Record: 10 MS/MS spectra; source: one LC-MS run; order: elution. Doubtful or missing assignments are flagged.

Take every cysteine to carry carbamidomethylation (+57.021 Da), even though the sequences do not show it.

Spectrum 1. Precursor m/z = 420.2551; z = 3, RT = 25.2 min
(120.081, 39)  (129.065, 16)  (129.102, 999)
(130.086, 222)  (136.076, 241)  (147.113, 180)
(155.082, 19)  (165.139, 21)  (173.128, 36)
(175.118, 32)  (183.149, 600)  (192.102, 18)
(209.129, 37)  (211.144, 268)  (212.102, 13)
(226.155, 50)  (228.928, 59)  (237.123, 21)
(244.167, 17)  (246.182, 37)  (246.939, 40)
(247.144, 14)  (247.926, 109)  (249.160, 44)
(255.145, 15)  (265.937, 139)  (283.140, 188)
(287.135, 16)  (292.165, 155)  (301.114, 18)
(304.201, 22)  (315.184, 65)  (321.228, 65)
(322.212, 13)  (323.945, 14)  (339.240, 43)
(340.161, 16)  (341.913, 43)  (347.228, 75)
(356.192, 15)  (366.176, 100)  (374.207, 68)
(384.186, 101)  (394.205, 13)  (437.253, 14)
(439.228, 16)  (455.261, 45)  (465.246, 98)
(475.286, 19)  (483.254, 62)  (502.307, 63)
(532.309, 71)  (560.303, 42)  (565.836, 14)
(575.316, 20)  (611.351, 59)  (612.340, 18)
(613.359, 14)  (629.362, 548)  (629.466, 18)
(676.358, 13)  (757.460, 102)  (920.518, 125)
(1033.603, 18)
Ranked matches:
  KPIYKPGQTVK (confident)
Precursor mass error: -0.8 ppm
Cleavages seen: 10 of 10
Assigned peaks: 129.10 is y(1)-H2O, 629.36 is y(6), 136.08 is imm. Y, 130.09 is y(1)-NH3, 283.14 is int. PGQ, 147.11 is y(1), 920.52 is y(8), 757.46 is y(7), 384.19 is int. PGQT, 347.23 is y(3), 532.31 is y(5), 374.21 is int. PIY, 321.23 is b(3)-H2O, 315.18 is y(6)++, 502.31 is b(4), 483.25 is int. PGQTV, 611.35 is y(6)-H2O, 226.16 is b(2), 339.24 is b(3), 209.13 is b(2)-NH3, 246.18 is y(2), 475.29 is y(4), 612.34 is y(6)-NH3, 1033.60 is y(9), 287.14 is int. GQT, 565.84 is y(10)++, 322.21 is b(3)-NH3

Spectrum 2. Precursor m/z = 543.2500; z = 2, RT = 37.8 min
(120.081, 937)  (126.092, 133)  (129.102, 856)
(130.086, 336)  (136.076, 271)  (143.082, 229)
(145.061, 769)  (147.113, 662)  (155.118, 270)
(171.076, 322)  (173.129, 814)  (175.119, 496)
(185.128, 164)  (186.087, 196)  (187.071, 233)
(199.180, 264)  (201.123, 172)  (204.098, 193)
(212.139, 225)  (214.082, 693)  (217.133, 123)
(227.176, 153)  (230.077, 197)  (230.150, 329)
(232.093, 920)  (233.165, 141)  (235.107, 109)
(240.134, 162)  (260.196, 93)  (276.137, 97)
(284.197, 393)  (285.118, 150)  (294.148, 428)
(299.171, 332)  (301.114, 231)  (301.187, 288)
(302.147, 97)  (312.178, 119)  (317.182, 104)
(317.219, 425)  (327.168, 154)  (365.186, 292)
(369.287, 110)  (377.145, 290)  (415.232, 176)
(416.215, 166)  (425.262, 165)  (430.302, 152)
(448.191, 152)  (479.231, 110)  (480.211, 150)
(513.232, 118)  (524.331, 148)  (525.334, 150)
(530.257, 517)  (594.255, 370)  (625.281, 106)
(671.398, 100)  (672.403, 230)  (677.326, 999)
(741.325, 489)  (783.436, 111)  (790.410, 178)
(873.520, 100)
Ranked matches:
  SGSLFNN(+0.98)AM(+15.99)K (likely)
  SGSLFN(+0.98)NAM(+15.99)K (unlikely)
Too few site-determining ions to place the modification firmly.
Assigned peaks (top candidate): 677.33 is y(6)-CH4SO, 120.08 is imm. F, 232.09 is b(3), 129.10 is y(1)-H2O, 145.06 is b(2), 214.08 is b(3)-H2O, 147.11 is y(1), 530.26 is y(5)-CH4SO, 741.33 is y(6), 294.15 is y(2), 594.26 is y(5), 130.09 is y(1)-NH3, 230.15 is y(2)-CH4SO, 365.19 is y(3), 377.15 is int. FNN(+0.98), 301.19 is y(3)-CH4SO, 301.11 is int. NN(+0.98)A, 204.10 is a(3), 790.41 is y(7)-CH4SO, 416.22 is y(4)-CH4SO, 327.17 is b(4)-H2O, 480.21 is y(4), 276.14 is y(2)-H2O

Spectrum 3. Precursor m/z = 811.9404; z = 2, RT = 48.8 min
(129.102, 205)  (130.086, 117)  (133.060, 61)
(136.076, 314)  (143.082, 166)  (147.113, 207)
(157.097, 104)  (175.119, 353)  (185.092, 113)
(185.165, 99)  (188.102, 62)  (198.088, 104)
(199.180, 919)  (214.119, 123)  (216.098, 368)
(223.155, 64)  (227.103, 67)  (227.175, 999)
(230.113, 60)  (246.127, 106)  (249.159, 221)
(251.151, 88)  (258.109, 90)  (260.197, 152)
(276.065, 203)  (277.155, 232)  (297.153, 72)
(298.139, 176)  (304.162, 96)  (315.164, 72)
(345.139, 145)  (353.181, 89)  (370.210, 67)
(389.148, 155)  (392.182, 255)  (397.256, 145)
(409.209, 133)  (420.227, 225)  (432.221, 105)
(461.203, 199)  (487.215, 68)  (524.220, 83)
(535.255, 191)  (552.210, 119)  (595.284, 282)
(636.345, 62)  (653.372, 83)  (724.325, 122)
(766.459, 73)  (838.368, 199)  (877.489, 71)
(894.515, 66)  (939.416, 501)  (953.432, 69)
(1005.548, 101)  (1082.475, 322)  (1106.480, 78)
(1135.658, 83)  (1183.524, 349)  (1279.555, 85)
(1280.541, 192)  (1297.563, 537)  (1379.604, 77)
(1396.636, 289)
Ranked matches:
  AASQELQQIQQHIK at M+1 (probable)
Cleavages seen: 9 of 13
Assigned peaks: 147.11 is y(1), 129.10 is y(1)-H2O, 143.08 is b(2), 260.20 is y(2), 397.26 is y(3), 130.09 is y(1)-NH3, 1005.55 is y(8)-NH3, 653.37 is y(5), 1135.66 is y(9), 766.46 is y(6), 877.49 is y(7)-NH3, 487.22 is b(5), 894.52 is y(7), 636.35 is y(5)-NH3, 230.11 is b(3)

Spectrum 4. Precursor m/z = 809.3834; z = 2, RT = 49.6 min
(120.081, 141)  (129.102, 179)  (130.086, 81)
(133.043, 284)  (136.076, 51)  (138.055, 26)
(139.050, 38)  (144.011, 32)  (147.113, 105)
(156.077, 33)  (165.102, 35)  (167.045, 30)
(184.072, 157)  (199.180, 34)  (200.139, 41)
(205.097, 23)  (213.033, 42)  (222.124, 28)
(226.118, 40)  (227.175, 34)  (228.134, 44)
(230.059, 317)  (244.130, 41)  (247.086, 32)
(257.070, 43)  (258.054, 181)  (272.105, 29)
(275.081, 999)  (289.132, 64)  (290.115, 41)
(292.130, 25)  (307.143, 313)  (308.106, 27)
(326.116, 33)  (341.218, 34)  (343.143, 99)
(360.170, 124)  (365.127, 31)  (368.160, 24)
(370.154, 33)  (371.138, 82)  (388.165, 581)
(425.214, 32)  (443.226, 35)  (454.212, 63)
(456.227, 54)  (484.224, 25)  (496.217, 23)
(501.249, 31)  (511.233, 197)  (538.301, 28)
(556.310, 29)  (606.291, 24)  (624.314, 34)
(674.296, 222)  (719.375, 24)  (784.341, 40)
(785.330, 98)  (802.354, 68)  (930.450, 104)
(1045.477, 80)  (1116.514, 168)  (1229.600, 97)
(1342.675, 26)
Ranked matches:
  CNLLADKQYGFCK at M+1 (confident)
Cleavages seen: 11 of 12
Assigned peaks: 275.08 is b(2), 388.17 is b(3), 307.14 is y(2), 133.04 is a(1), 674.30 is y(5), 511.23 is y(4), 258.05 is b(2)-NH3, 129.10 is y(1)-H2O, 1116.51 is y(9), 120.08 is imm. F, 360.17 is a(3), 147.11 is y(1), 930.45 is y(7), 785.33 is y(6)-NH3, 1229.60 is y(10), 371.14 is b(3)-NH3, 130.09 is y(1)-NH3, 1045.48 is y(8), 802.35 is y(6), 289.13 is y(2)-H2O, 454.21 is y(3), 136.08 is imm. Y, 228.13 is int. NL, 257.07 is b(2)-H2O, 290.12 is y(2)-NH3, 244.13 is int. DK, 200.14 is int. NL-CO, 443.23 is int. ADKQ, 199.18 is int. LL-CO, 227.18 is int. LL, 341.22 is int. NLL, 370.15 is b(3)-H2O, 247.09 is a(2), 365.13 is int. GFC, 501.25 is b(4), 308.11 is int. FC, 1342.68 is y(11), 292.13 is int. QY, 484.22 is b(4)-NH3, 368.16 is int. YGF, 606.29 is y(10)-H2O++, 205.10 is int. GF, 496.22 is int. QYGF

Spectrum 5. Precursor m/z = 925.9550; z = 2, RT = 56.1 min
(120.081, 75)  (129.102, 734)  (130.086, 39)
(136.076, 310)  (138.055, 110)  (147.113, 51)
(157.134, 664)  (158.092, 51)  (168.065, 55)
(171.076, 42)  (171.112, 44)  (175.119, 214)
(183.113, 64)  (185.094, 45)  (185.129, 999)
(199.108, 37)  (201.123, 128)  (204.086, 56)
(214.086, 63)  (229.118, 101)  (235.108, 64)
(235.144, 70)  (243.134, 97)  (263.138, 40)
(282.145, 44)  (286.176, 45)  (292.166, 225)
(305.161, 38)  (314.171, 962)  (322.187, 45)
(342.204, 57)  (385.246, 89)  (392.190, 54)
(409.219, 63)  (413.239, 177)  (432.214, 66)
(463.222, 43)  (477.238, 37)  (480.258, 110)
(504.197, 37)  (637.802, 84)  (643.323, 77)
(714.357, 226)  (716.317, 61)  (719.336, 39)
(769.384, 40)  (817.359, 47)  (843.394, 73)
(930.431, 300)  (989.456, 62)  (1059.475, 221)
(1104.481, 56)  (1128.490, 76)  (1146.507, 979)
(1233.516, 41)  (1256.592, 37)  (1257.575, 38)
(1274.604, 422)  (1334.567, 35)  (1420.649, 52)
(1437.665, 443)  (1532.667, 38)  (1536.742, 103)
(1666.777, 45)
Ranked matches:
  ALEVYKSESEAYASFR at M+1 (confident)
Cleavages seen: 14 of 15
Assigned peaks: 185.13 is b(2), 1146.51 is y(10), 314.17 is b(3), 157.13 is a(2), 1437.67 is y(12), 1274.60 is y(11), 136.08 is imm. Y, 930.43 is y(8), 714.36 is y(6), 292.17 is int. YK, 1059.48 is y(9), 175.12 is y(1), 413.24 is b(4), 201.12 is int. EV-CO, 480.26 is y(4), 1536.74 is y(13), 229.12 is int. EV, 243.13 is int. LE, 385.25 is a(4), 637.80 is y(11)++, 643.32 is y(5), 1128.49 is y(10)-H2O, 120.08 is imm. F, 843.39 is y(7), 235.14 is int. VY-CO, 235.11 is int. AY, 409.22 is y(3), 342.20 is int. LEV, 392.19 is y(3)-NH3, 1420.65 is y(12)-NH3, 158.09 is y(1)-NH3, 322.19 is y(2), 286.18 is a(3), 263.14 is int. VY, 719.34 is y(12)++, 305.16 is y(2)-NH3, 1257.58 is y(11)-NH3, 1256.59 is y(11)-H2O

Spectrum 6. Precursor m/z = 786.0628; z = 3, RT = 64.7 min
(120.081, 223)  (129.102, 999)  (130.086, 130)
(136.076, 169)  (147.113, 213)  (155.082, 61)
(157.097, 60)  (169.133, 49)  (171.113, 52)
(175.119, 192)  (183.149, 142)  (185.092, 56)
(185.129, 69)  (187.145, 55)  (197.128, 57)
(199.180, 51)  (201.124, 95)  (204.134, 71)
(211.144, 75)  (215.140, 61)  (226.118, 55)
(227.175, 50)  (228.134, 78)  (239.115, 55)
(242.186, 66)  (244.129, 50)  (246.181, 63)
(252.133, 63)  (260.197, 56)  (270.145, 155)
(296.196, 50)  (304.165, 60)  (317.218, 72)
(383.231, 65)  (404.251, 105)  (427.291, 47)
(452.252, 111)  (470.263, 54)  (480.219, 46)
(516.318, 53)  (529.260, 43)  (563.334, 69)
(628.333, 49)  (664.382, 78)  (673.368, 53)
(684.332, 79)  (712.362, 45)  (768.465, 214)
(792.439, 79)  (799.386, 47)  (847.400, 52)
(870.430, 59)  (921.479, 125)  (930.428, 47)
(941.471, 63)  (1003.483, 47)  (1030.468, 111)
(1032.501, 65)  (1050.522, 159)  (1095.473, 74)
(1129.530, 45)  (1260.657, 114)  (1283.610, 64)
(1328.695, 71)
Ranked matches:
  SPEVRN(+0.98)YTM(+15.99)PLEEQTGFAIR at M+1 (probable)
Cleavages seen: 10 of 19
Assigned peaks: 120.08 is imm. F, 175.12 is y(1), 136.08 is imm. Y, 1050.52 is y(9), 921.48 is y(8), 1260.66 is y(11), 684.33 is b(6), 792.44 is y(7), 664.38 is y(6), 1095.47 is b(9), 563.33 is y(5), 1032.50 is y(9)-H2O, 157.10 is a(2), 185.09 is b(2), 847.40 is b(7), 930.43 is b(8)-H2O

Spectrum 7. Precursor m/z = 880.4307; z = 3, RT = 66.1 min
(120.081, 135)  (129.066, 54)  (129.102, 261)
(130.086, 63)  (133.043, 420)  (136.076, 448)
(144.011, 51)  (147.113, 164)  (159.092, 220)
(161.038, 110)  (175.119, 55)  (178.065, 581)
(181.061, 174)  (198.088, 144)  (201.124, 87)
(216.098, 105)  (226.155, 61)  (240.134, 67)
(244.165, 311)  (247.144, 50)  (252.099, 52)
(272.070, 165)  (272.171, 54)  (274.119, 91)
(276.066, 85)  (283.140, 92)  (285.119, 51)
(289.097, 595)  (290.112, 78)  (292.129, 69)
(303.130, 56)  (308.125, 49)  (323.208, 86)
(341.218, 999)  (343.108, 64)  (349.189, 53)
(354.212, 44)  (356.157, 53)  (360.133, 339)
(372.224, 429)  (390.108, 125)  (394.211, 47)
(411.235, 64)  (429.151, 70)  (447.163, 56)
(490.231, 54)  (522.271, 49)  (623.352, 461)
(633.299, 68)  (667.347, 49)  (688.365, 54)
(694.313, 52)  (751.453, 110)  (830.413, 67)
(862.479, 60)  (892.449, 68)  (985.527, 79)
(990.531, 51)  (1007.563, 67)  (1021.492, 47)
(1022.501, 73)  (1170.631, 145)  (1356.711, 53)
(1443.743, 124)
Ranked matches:
  CQASQSIGSYLSWYQQKPGQPPK at M+1 (confident)
Cleavages seen: 12 of 22
Assigned peaks: 341.22 is y(3), 289.10 is b(2), 623.35 is y(6), 136.08 is imm. Y, 133.04 is a(1), 360.13 is b(3), 244.17 is y(2), 129.10 is y(1)-H2O, 159.09 is imm. W, 272.07 is b(2)-NH3, 147.11 is y(1), 1170.63 is y(10), 198.09 is int. SQ-H2O, 1443.74 is y(12), 751.45 is y(7), 216.10 is int. SQ, 283.14 is int. PGQ, 274.12 is int. SW, 201.12 is int. SI, 323.21 is y(3)-H2O, 290.11 is int. GSY-H2O, 429.15 is b(4)-H2O, 292.13 is int. YQ, 1007.56 is y(9), 343.11 is b(3)-NH3, 411.24 is int. QKPG, 130.09 is y(1)-NH3, 226.16 is y(2)-H2O, 862.48 is y(8)-NH3, 447.16 is b(4), 303.13 is int. SQS, 1356.71 is y(11), 285.12 is int. SQS-H2O, 990.53 is y(9)-NH3, 308.13 is int. GSY, 354.21 is int. QKP

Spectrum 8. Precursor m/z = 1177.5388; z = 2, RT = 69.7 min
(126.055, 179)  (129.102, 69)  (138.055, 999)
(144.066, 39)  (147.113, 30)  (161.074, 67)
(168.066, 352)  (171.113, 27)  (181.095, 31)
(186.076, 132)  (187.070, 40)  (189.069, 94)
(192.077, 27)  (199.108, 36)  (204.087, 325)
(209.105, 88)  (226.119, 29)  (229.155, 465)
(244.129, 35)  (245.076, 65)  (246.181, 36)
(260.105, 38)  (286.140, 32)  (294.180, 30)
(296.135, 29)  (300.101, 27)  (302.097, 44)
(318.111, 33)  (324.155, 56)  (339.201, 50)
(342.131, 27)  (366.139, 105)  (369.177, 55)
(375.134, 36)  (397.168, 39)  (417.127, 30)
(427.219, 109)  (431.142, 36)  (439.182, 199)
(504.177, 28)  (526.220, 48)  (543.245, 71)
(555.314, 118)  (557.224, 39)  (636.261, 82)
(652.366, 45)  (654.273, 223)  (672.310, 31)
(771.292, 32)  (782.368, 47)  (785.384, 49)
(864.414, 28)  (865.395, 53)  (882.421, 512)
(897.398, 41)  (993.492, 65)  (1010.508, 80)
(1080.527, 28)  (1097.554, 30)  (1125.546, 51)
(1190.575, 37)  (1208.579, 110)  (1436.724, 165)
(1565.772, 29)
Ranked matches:
  GMADEDGLEPTIDKPPEDSQPL (probable)
Precursor mass error: -0.0 ppm
Cleavages seen: 10 of 21
Assigned peaks: 882.42 is y(8), 229.16 is y(2), 654.27 is int. PPEDSQ, 439.18 is int. PPED, 1436.72 is y(13), 555.31 is int. PTIDK, 427.22 is y(4)-NH3, 189.07 is b(2), 1010.51 is y(9), 161.07 is a(2), 993.49 is y(9)-NH3, 324.16 is int. PPE, 865.40 is y(8)-NH3, 1125.55 is y(10), 339.20 is y(3)-H2O, 652.37 is int. PTIDKP, 302.10 is int. EDG, 557.22 is int. PEDSQ, 260.11 is b(3), 375.13 is b(4), 431.14 is int. ADED, 318.11 is int. MAD, 286.14 is int. DGL, 771.29 is b(8)-H2O, 417.13 is int. DEDG, 1565.77 is y(14), 864.41 is y(8)-H2O, 504.18 is b(5), 342.13 is int. PED

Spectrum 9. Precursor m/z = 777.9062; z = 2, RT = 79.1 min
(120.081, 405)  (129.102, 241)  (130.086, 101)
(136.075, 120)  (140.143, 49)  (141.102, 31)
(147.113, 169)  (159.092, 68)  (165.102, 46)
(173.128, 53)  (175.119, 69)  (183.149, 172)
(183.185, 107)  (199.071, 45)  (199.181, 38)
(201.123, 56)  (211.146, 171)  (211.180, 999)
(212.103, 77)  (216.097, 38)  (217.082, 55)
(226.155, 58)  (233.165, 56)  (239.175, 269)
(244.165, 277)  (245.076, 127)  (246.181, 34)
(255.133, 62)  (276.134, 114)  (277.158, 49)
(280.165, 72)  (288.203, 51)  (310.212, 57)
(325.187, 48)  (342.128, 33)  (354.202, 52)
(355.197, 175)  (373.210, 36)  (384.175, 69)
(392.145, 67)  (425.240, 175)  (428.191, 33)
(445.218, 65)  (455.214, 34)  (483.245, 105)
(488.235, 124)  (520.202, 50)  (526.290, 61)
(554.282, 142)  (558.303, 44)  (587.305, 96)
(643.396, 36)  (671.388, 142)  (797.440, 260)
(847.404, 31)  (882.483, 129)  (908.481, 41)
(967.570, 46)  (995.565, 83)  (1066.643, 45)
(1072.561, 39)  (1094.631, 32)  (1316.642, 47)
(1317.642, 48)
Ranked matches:
  (+26.02)-VLDEFQPLVDEPK (probable)
Precursor mass error: +0.1 ppm
Cleavages seen: 9 of 12
Assigned peaks: 211.18 is a(2), 120.08 is imm. F, 244.17 is y(2), 239.18 is b(2), 797.44 is y(7), 129.10 is y(1)-H2O, 355.20 is y(3)-H2O, 425.24 is int. PLVD, 183.15 is int. PL-CO, 211.15 is int. PL, 147.11 is y(1), 554.28 is int. PLVDE, 245.08 is int. DE, 488.24 is y(4), 276.13 is int. FQ, 483.25 is b(4), 130.09 is y(1)-NH3, 587.31 is y(5), 392.15 is int. DEF, 226.16 is y(2)-H2O, 310.21 is int. PLV, 217.08 is int. DE-CO, 354.20 is b(3), 520.20 is int. DEFQ, 1317.64 is y(11) iso1, 1316.64 is y(11), 1072.56 is y(9), 373.21 is y(3), 342.13 is int. DEP

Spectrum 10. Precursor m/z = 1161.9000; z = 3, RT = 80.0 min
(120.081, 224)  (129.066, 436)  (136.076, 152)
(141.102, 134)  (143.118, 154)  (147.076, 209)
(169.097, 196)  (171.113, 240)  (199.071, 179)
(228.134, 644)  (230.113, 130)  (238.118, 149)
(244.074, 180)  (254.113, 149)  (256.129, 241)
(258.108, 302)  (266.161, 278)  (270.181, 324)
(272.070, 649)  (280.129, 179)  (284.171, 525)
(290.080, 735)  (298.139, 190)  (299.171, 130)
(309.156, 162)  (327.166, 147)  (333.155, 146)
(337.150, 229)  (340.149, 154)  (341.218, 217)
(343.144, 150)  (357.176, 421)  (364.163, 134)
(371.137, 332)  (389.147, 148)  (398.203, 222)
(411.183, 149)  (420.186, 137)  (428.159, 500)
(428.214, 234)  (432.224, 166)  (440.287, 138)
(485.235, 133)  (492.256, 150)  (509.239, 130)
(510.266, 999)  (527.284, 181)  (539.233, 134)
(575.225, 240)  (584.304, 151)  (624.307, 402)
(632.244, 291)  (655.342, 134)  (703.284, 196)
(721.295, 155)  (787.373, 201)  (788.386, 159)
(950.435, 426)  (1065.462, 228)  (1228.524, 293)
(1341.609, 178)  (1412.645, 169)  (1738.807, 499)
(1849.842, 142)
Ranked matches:
  ECVGFGAVQEVAVGLVQPASAALYDYYNPEHK at M+2 (probable)
Cleavages seen: 13 of 31
Assigned peaks: 510.27 is y(4), 290.08 is b(2), 272.07 is b(2)-H2O, 228.13 is int. VQ, 284.17 is y(2), 428.16 is b(4)-H2O, 1738.81 is y(15), 129.07 is int. GA, 950.44 is y(7), 357.18 is int. VQE, 624.31 is y(5), 371.14 is b(3)-H2O, 270.18 is int. VAV, 258.11 is int. QE, 1228.52 is y(9), 632.24 is b(6)-H2O, 266.16 is y(2)-H2O, 256.13 is int. PAS, 171.11 is int. AV, 575.23 is b(5)-H2O, 428.21 is int. AVQE, 1065.46 is y(8), 120.08 is imm. F, 398.20 is int. PASAA, 341.22 is int. LVQ, 787.37 is y(6), 169.10 is int. PA, 703.28 is b(7)-H2O, 1341.61 is y(10), 1412.65 is y(11), 721.30 is b(7), 143.12 is int. AV-CO, 136.08 is imm. Y, 492.26 is y(4)-H2O, 238.12 is int. PAS-H2O, 389.15 is b(3), 327.17 is int. PASA, 333.16 is int. GFGA, 1849.84 is y(16)-NH3, 364.16 is int. PEH, 141.10 is int. PA-CO, 299.17 is int. AVQ, 230.11 is int. ASA

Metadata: Enzyme used for proteolysis: trypsin. The measurements were made on Q Exactive.